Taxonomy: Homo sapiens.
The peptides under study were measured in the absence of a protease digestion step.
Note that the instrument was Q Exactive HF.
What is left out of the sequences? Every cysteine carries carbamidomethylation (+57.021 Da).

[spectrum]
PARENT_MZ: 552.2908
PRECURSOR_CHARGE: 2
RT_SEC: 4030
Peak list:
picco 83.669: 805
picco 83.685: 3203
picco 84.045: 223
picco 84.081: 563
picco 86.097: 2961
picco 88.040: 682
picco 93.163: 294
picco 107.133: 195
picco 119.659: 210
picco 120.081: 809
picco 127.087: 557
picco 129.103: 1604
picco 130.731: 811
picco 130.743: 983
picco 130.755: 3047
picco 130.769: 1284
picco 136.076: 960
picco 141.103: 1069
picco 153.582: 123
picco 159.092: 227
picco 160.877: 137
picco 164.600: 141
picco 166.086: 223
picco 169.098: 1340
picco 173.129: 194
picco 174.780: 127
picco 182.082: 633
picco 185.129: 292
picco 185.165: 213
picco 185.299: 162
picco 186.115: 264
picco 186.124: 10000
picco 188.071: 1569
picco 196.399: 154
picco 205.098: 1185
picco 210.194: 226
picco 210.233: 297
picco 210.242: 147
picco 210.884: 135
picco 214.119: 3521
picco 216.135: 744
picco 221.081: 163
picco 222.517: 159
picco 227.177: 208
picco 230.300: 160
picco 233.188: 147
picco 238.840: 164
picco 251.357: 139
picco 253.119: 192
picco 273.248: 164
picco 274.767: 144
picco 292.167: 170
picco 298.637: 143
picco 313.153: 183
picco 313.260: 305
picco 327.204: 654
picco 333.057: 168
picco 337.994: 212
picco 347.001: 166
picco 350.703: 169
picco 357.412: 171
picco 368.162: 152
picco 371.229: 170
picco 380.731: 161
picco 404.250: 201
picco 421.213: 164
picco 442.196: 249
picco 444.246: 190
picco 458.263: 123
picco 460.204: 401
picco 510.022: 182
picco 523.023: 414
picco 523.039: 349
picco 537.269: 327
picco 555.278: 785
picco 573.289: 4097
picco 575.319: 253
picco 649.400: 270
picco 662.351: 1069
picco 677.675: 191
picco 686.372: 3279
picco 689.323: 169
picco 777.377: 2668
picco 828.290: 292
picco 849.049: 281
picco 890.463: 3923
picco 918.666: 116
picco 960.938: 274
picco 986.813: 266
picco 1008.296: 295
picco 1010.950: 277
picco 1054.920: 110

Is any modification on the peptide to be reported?
No.

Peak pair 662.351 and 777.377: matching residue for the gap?
Subtraction gives 115.026, which matches the residue mass of aspartate (D) (115.027).

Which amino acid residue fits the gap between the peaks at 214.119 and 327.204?
gap=113.085; residue=leucine or isoleucine (L/I); residue mass=113.084

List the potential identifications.
NVIDSKELW (confident)

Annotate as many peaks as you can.
84.045 (imm. E-18), 84.081 (imm. K-17), 86.097 (imm. L/I), 88.040 (imm. D), 159.092 (imm. W), 186.124 (a2), 205.098 (y1), 214.119 (b2), 327.204 (b3), 371.229 (internal KEL), 444.246 (internal IDSK), 458.263 (internal SKEL), 460.204 (internal DSKE), 575.319 (y4), 662.351 (y5), 777.377 (y6), 890.463 (y7)